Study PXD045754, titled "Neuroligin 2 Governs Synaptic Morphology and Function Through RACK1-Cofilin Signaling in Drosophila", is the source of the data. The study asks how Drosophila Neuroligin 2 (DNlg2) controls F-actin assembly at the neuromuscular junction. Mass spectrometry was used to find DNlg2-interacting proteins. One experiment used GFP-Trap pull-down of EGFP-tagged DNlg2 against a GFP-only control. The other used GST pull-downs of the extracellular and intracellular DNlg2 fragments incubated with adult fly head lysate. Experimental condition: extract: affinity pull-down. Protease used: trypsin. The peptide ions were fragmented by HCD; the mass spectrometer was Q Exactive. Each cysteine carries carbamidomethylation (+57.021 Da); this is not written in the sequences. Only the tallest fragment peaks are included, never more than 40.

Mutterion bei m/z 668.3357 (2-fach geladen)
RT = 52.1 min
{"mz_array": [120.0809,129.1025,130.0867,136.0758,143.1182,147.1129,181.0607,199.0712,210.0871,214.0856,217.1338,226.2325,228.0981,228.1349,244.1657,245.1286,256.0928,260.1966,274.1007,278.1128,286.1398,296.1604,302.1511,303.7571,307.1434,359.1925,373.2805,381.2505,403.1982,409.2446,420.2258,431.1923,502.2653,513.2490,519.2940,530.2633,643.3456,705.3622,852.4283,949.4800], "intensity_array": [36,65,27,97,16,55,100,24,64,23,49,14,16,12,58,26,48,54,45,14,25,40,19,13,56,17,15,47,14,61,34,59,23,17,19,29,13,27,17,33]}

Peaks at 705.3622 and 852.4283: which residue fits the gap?
The observed gap, 147.0661, agrees with the residue mass of phenylalanine (F), 147.0684.

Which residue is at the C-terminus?
Lysine, K.

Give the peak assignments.
- y1, 147.1129
- y2, 307.1434
- y3, 420.2258
- y4, 519.2940
- y6, 705.3622
- y7, 852.4283
- y8, 949.4800
- b3, 274.1007
- y1-H2O, 129.1025
- y1-NH3, 130.0867
- y3-NH3, 403.1982
- y4-NH3, 502.2653
- b2-H2O, 199.0712
- b3-H2O, 256.0928
- internal GEV, 286.1398
- internal PFG, 302.1511
- internal PFGE, 431.1923
- internal PFGEV, 530.2633
- internal PFGEVL, 643.3456
- immonium F, 120.0809

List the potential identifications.
ESGLPFGEVLCK
Chance of being right: 99%

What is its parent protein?
Amidophosphoribosyltransferase (Prat2, Q967S0), residues 383 to 394.

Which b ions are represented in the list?
b3.

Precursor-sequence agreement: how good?
Theoretical m/z 668.3343; mass error +2.1 ppm.